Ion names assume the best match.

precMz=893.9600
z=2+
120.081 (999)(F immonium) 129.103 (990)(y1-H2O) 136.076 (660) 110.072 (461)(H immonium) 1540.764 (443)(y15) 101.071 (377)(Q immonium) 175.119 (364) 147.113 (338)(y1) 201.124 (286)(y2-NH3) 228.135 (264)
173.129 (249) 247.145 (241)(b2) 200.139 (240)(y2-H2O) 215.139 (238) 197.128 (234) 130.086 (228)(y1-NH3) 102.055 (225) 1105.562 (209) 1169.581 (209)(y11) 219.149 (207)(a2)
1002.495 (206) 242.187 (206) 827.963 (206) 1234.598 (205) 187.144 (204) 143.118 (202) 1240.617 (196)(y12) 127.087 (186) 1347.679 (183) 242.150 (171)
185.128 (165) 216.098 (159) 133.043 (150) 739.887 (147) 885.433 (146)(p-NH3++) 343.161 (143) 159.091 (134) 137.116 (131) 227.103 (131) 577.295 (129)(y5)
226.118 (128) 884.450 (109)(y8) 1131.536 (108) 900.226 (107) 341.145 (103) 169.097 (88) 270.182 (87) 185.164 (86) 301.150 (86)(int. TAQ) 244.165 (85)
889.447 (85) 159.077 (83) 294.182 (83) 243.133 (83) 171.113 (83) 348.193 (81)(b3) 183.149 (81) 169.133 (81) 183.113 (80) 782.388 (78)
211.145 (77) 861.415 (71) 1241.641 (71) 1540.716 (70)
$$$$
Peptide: FVTAQAGDLHAVMDLAK
P(correct): 0.90
PTMs: none
Theoretical neutral mass: 1785.9084 Da
Error: -1.6 ppm
Bonds covered: 7 of 16
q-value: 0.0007
Precursor neutral mass: 1785.905 Da
Order not shown by the fragments: F1-V2, A4-Q5, G7-L9, H10-V12, M13-A16

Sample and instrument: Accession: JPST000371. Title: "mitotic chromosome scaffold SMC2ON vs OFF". Organism of origin: Gallus gallus. Mitotic chromosome scaffolds isolated from SILAC-labelled cells with SMC2 on or off, mixed, digested and analysed by LC-MS/MS with HCD on an LTQ Orbitrap Velos. The sample: material: mitotic chromosome scaffold; silac mix: SMC2 on versus SMC2 off. Proteolysis was carried out with trypsin. Tandem mass spectra were obtained on LTQ Orbitrap Velos.